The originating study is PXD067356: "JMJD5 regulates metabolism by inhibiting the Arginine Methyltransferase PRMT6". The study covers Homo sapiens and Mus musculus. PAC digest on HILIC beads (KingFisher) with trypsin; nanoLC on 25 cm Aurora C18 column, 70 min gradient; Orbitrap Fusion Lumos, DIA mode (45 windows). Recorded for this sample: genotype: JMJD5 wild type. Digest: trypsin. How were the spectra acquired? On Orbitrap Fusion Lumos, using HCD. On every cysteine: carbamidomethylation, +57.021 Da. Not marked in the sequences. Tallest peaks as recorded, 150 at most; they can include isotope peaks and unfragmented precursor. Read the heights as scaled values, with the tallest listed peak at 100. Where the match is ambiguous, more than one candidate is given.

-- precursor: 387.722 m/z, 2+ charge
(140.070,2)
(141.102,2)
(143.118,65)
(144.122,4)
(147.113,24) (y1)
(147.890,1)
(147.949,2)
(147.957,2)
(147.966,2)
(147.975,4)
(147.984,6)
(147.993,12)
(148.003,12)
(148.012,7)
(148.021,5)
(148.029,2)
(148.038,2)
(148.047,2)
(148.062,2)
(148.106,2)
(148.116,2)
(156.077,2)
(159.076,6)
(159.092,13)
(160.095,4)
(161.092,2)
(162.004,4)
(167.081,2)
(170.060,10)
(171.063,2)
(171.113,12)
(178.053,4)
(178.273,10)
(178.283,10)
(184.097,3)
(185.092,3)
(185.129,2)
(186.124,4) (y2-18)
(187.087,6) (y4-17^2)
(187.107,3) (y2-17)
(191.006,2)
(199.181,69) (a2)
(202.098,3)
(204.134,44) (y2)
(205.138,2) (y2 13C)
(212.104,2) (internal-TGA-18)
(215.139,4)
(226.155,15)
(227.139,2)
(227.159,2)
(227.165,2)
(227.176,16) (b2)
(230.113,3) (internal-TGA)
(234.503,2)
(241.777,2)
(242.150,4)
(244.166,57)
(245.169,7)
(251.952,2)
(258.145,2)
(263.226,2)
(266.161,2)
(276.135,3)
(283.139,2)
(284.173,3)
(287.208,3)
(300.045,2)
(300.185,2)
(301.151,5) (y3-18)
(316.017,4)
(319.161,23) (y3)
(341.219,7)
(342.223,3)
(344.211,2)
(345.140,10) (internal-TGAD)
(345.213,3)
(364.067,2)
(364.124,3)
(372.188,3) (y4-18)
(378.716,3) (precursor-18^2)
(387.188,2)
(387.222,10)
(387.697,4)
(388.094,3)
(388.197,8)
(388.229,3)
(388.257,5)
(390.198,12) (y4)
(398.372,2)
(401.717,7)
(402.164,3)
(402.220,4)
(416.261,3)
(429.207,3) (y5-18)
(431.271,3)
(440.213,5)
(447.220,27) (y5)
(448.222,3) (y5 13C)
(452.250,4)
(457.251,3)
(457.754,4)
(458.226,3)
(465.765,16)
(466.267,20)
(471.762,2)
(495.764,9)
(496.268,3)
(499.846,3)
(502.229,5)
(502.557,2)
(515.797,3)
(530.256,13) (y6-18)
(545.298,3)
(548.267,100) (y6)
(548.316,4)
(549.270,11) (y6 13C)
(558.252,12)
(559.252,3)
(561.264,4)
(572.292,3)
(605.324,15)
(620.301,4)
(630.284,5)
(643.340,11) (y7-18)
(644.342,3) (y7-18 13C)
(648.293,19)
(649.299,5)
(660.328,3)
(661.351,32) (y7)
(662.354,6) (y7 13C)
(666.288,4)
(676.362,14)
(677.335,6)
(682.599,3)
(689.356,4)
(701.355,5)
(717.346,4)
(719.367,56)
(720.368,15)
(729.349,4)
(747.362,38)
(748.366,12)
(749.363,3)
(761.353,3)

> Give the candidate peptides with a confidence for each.
  ILTGADGK, probability 0.98

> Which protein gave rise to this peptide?
Kinetochore protein Nuf2 (NUF2, Q9BZD4, Homo sapiens), residues 22 to 29; it is shared, with other genes numbering 1.